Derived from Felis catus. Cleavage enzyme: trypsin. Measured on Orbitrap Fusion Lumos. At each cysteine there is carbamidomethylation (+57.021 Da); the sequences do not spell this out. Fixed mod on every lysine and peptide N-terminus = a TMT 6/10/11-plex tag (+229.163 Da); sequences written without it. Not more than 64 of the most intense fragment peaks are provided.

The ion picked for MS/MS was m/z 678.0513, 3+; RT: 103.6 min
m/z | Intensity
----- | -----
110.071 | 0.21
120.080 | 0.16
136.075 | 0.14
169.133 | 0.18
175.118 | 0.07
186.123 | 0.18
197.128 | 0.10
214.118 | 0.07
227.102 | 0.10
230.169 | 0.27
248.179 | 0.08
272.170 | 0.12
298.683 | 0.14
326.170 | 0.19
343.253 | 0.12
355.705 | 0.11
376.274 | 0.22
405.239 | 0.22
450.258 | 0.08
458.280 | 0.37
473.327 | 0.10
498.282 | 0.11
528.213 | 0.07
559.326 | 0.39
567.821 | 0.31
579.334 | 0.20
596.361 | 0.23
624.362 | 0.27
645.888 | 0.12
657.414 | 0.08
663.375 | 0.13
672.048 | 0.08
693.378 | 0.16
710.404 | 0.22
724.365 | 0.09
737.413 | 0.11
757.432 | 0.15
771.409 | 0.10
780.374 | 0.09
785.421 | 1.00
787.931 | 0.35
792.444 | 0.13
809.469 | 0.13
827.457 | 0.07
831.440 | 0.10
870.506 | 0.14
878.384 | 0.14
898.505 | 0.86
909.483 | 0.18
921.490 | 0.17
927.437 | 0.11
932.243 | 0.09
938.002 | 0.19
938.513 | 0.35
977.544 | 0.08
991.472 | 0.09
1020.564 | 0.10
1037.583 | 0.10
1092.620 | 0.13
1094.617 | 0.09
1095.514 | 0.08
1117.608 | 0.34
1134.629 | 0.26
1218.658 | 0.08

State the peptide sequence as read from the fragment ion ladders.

The 3+ precursor ion, m/z 678.0513, has neutral mass 2031.132 Da.

y ladder, read from the C-terminal end, beginning with water plus a proton (19.018):
y1 175.118: +156.100 = R
y2 272.170: +97.052 = P
y ion 596.361: +324.191 = residues left unassigned
y ion 710.404: +114.043 = N
y ion 809.469: +99.065 = V
y ion 938.513: +129.044 = E
y ion 1037.583: +99.070 = V
y ion 1134.629: +97.046 = P
Gap between the last y ion and the whole peptide (MH+): 897.51 = residues left unassigned

b series | from N-terminus | start H+ (1.007):
b1 343.253: +342.246 = L/I with the terminal +229.16
b2 458.280: +115.027 = D
b3 559.326: +101.046 = T
b5 785.421: +226.095 = a gap that could be E + P
b6 898.505: +113.084 = L/I
b8 1094.617: +196.112 = a gap that could be P + V

Together the steps give LDT{226.095}LPVEVN{324.191}PR, with each open stretch written as its mass. L = Leu or Ile.

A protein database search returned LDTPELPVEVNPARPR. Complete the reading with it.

226.095 Da is PE, whose residues add up to 226.095.
324.191 Da is PAR, whose residues add up to 324.191.
Calculated mass 2031.132 Da; observed 2031.132 Da.

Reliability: almost certain, 99%
Matched peaks: y1 = 175.118 | y2 = 272.170 | y5 = 596.361 | y5^2+ = 298.683 | y6 = 710.404 | y6^2+ = 355.705 | y7 = 809.469 | y7^2+ = 405.239 | y8 = 938.513 | y9 = 1037.583 | y10 = 1134.629 | y10^2+ = 567.821 | y11^2+ = 624.362 | y13^2+ = 737.413 | y14^2+ = 787.931 | b1 = 343.253 | b2 = 458.280 | b3 = 559.326 | b5 = 785.421 | b6 = 898.505 | b8 = 1094.617 | y5-NH3 = 579.334 | y6-NH3 = 693.378 | y7-NH3 = 792.444 | y8-NH3 = 921.490 | y9-NH3 = 1020.564 | y10-NH3 = 1117.608 | b7-H2O = 977.544 | a6 = 870.506 | parent-H2O^3+ = 672.048 | internal PV-CO = 169.133 | internal VN-CO = 186.123 | internal PV = 197.128 | internal VN = 214.118 | internal PE = 227.102 | internal PVE = 326.170 | whole tag = 230.169
Probably mixed in: GSNTCELIFEDCK [z=3] - y1 = 376.274 | y4 = 780.374 | b6 = 878.384 | y5 = 927.437 | b7 = 991.472